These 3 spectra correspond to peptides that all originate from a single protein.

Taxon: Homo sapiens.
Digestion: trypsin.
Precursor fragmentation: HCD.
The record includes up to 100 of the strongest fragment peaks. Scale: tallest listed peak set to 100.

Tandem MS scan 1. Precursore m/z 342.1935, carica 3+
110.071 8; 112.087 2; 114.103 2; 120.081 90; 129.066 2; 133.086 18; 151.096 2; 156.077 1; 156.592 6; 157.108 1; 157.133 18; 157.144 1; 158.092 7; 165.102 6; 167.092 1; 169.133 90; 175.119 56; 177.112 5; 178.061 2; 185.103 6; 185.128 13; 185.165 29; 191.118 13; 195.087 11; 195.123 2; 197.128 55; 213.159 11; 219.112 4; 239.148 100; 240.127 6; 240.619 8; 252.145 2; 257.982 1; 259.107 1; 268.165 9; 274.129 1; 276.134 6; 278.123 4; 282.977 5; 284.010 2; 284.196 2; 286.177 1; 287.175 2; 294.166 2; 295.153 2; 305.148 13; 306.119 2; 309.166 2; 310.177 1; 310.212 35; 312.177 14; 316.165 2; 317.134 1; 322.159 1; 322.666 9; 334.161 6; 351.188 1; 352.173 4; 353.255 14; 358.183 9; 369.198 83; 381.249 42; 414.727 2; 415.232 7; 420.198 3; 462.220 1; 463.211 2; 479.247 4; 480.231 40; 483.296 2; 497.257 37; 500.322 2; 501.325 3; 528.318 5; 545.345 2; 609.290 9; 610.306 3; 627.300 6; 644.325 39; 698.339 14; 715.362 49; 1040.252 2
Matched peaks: immonium H 110.071, immonium R-NH3 112.087, immonium F 120.081, y_2++ 156.592, y_1-H2O 157.108, internal IA-CO 157.133, y_1-NH3 158.092, internal GH-CO 167.092, a_2 169.133, y_1 175.119, y_3++ 185.103, internal IA 185.128, internal VI-CO 185.165, internal AF-CO 191.118, internal GH 195.087, b_2 197.128, internal VI 213.159, internal AF 219.112, y_4-NH3++ 240.619, internal FQ 276.134, internal VIA 284.196, y_2-H2O 294.166, y_2-NH3 295.153, b_3 310.212, y_2 312.177, y_5++ 322.666, y_3-H2O 351.188, y_3-NH3 352.173, a_4 353.255, y_6++ 358.183, y_3 369.198, b_4 381.249, y_7++ 414.727, y_4-H2O 479.247, y_4-NH3 480.231, y_4 497.257, a_5 500.322, b_5 528.318, y_5-NH3 627.300, y_5 644.325, y_6-NH3 698.339, y_6 715.362
First choice: PVIAFQGHR 0.99

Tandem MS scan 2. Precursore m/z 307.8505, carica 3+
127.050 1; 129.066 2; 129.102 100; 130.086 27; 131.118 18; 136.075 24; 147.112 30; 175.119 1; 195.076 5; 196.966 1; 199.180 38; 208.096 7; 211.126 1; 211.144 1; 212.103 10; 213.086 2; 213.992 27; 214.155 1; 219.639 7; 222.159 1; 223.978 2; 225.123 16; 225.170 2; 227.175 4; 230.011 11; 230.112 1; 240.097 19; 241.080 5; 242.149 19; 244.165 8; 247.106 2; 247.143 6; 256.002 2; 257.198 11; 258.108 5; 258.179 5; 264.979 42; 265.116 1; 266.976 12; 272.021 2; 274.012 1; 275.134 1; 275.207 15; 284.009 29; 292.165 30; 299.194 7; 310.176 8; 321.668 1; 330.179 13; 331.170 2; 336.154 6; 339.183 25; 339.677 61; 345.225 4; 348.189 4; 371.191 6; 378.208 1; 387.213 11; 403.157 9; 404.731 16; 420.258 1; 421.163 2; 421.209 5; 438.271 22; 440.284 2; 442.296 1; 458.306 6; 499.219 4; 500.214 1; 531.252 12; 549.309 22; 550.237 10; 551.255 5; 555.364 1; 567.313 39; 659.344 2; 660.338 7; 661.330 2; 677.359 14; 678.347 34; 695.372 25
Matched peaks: y_1-H2O 129.102, y_1-NH3 130.086, immonium Y 136.075, y_1 147.112, a_2 199.180, y_3-NH3++ 211.126, internal IQ-CO 214.155, y_3++ 219.639, b_2 227.175, internal QE-CO 230.112, internal QE-H2O 240.097, internal IQ 242.149, y_2-H2O 257.198, internal QE 258.108, y_2-NH3 258.179, y_2 275.207, internal YK 292.165, y_5-H2O++ 339.183, y_5-NH3++ 339.677, y_5++ 348.189, internal IQE 371.191, y_6++ 404.731, y_3-H2O 420.258, internal EYK 421.209, y_3 438.271, y_4 567.313, y_5-H2O 677.359, y_5-NH3 678.347, y_5 695.372
First choice: IIQEYKK 0.99

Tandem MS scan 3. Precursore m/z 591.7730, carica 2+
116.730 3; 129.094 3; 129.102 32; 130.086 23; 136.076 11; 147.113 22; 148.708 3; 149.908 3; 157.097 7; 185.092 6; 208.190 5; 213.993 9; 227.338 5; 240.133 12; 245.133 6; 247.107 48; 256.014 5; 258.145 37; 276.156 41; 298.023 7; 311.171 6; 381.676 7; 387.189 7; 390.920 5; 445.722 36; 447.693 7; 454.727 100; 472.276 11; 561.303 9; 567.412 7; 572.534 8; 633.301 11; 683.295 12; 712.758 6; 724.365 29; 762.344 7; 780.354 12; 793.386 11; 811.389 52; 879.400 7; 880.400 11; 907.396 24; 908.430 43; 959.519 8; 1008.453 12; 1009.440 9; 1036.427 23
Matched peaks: y_1-H2O 129.102, y_1-NH3 130.086, immonium Y 136.076, y_1 147.113, internal PS-CO 157.097, internal PS 185.092, a_2 247.107, y_2-H2O 258.145, y_2 276.156, y_3-H2O 387.189, y_7-H2O++ 445.722, y_7++ 454.727, y_4 561.303, internal PSYRE 633.301, y_5 724.365, internal PSYREE 762.344, y_6-H2O 793.386, y_6 811.389, a_7 879.400, b_7 907.396, y_7 908.430, b_8 1036.427
First choice: [Gln->pyro-Glu]-QYPSYREEK 0.99

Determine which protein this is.
RNA polymerase II elongation factor ELL3 (ELL3, Q9HB65).

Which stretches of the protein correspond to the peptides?
PVIAFQGHR (47-55), IIQEYKK (352-358), QYPSYREEK (362-370).

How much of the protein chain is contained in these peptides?
25 of 397 residues, which is 6%.